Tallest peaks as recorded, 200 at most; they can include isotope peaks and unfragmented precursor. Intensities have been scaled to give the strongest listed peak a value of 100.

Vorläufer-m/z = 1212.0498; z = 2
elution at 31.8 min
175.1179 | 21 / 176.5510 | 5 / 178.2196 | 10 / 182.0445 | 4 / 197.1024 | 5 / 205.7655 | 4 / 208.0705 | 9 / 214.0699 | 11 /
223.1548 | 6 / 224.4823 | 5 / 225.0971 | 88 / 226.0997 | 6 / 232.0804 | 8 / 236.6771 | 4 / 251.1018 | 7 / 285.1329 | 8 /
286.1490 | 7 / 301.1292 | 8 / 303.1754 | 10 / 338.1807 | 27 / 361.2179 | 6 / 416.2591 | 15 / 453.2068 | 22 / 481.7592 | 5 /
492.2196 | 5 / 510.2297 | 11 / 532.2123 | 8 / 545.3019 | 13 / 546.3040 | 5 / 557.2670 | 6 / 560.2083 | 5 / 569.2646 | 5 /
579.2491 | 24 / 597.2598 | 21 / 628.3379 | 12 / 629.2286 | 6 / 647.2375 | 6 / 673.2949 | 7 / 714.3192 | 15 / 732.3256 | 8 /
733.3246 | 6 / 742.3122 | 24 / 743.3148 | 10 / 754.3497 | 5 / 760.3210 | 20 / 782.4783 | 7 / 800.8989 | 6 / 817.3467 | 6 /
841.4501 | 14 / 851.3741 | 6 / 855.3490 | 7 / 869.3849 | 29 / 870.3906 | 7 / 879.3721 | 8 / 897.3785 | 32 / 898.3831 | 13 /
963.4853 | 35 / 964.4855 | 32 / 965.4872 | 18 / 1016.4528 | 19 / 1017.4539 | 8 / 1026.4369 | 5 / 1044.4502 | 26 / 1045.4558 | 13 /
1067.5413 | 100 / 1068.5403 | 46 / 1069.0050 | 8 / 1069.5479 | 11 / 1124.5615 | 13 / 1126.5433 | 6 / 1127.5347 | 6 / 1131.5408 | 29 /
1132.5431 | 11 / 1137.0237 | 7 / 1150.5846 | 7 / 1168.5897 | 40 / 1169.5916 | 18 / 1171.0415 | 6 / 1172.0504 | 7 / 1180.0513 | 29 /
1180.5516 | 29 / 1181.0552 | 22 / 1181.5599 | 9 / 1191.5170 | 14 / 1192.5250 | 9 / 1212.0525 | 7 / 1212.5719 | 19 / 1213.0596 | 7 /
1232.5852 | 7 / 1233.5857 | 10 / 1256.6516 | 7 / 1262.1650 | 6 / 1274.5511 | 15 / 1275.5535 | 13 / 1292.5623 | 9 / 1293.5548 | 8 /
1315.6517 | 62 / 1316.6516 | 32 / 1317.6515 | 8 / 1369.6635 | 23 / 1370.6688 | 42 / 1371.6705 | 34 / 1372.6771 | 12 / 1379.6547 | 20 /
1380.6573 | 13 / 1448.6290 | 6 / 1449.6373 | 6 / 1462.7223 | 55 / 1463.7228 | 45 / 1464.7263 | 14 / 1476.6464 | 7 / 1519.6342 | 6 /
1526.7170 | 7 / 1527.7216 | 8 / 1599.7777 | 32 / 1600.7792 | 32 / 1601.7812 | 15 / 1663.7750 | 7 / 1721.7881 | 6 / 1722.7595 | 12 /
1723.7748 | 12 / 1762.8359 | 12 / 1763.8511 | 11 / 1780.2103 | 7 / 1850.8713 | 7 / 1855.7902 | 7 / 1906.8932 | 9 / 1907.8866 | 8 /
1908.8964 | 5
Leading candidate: SHIDGSYHFFTPENVM[Oxidation]EIQR 0.99
Molecular formula: C107H155N29O34S
Protein: Queuine tRNA-ribosyltransferase (tgt, A5FNZ0)
Neutral mass: 2422.085 Da
Order not shown by the fragments: S1-H2, P12-M16
Annotated peaks: 175.1179 [y1], 303.1754 [y2], 416.2591 [y3], 545.3019 [y4], 1131.5408 [y9], 1232.5852 [y10], 1379.6547 [y11], 1526.7170 [y12], 1663.7750 [y13], 225.0971 [b2], 338.1807 [b3], 453.2068 [b4], 510.2297 [b5], 597.2598 [b6], 760.3210 [b7], 897.3785 [b8], 1044.4502 [b9], 1191.5170 [b10], 1292.5623 [b11], 286.1490 [y2-NH3], 628.3379 [y5-CH4SO], 841.4501 [y7-CH4SO], 1067.5413 [y9-CH4SO], 1168.5897 [y10-CH4SO], 1315.6517 [y11-CH4SO], 1462.7223 [y12-CH4SO], 1599.7777 [y13-CH4SO], 1762.8359 [y14-CH4SO], 1906.8932 [y16-CH4SO], 492.2196 [b5-H2O], 579.2491 [b6-H2O], 742.3122 [b7-H2O], 879.3721 [b8-H2O], 1026.4369 [b9-H2O], 1274.5511 [b11-H2O], 197.1024 [a2], 569.2646 [a6], 732.3256 [a7], 869.3849 [a8], 1016.4528 [a9], 1180.0513 [precursor-CH4SO²⁺], 1212.0525 [precursor²⁺], 226.0997 [b2 13C], 546.3040 [y4 13C], 733.3246 [a7 13C], 743.3148 [b7-H2O 13C], 870.3906 [a8 13C], 898.3831 [b8 13C], 1017.4539 [a9 13C], 1045.4558 [b9 13C], 1068.5403 [y9-CH4SO 13C], 1069.5479 [y9-CH4SO 13C2], 1132.5431 [y9 13C], 1169.5916 [y10-CH4SO 13C], 1180.5516 [precursor-CH4SO²⁺ 13C], 1181.0552 [precursor-CH4SO²⁺ 13C2], 1181.5599 [precursor-CH4SO²⁺ 13C3], 1192.5250 [b10 13C], 1233.5857 [y10 13C], 1275.5535 [b11-H2O 13C], 1293.5548 [b11 13C], 1316.6516 [y11-CH4SO 13C], 1317.6515 [y11-CH4SO 13C2], 1380.6573 [y11 13C], 1463.7228 [y12-CH4SO 13C], 1464.7263 [y12-CH4SO 13C2], 1527.7216 [y12 13C], 1600.7792 [y13-CH4SO 13C], 1601.7812 [y13-CH4SO 13C2], 1763.8511 [y14-CH4SO 13C], 1907.8866 [y16-CH4SO 13C], 1908.8964 [y16-CH4SO 13C2]

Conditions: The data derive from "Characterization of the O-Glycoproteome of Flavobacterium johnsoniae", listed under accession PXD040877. Biological source: Flavobacterium johnsoniae UW101. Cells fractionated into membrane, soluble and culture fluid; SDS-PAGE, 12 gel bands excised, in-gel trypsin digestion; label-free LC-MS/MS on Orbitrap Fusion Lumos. Experimental condition: strain: UW101; material: soluble fraction; extract: SDS-PAGE gel bands, trypsin digest. Digestion was done with trypsin. Acquisition was done on Orbitrap Fusion Lumos.